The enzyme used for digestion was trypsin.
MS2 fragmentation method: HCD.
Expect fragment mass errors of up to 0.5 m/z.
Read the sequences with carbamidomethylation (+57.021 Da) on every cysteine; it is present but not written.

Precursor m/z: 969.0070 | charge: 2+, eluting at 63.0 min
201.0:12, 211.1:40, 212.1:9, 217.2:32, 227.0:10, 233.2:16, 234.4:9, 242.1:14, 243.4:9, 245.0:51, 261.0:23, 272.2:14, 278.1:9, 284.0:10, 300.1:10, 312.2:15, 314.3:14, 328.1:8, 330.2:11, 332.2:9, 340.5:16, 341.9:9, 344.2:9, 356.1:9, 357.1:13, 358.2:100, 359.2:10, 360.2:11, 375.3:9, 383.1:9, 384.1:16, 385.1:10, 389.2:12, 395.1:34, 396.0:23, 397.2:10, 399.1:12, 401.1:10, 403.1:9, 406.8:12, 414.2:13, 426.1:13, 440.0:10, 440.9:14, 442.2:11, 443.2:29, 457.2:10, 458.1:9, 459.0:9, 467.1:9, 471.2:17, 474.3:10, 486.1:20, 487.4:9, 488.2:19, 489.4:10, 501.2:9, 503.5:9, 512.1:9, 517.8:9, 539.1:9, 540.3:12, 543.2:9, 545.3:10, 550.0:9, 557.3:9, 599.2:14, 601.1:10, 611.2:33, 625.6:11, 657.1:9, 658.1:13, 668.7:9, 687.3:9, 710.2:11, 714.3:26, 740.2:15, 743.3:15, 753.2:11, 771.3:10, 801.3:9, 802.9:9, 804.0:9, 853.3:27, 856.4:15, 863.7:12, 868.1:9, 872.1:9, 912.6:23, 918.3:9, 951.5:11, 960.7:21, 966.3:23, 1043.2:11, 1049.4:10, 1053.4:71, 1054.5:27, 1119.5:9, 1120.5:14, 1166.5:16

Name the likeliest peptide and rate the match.
LPFLQDGISLLESEGYR [very high, 99%]

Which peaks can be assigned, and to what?
  358.2 b3
  1053.4 y9
  211.1 b2
  395.1 y3
  611.2 y5
  443.2 a4
  1054.5 y9 isotope
  853.3 y7
  714.3 b6
  966.3 y8
  912.6 y16++
  471.2 b4
  1166.5 y10
  743.3 a7
  740.2 y6
  599.2 b5
  330.2 a3
  753.2 b7-H2O
  771.3 b7
  359.2 b3 isotope

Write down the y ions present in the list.
y3, y5, y6, y7, y8, y9, y10 and y16.

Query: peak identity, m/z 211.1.
m/z 211.1 is assigned as b2, that is, the first 2 residues (LP), charge 1+.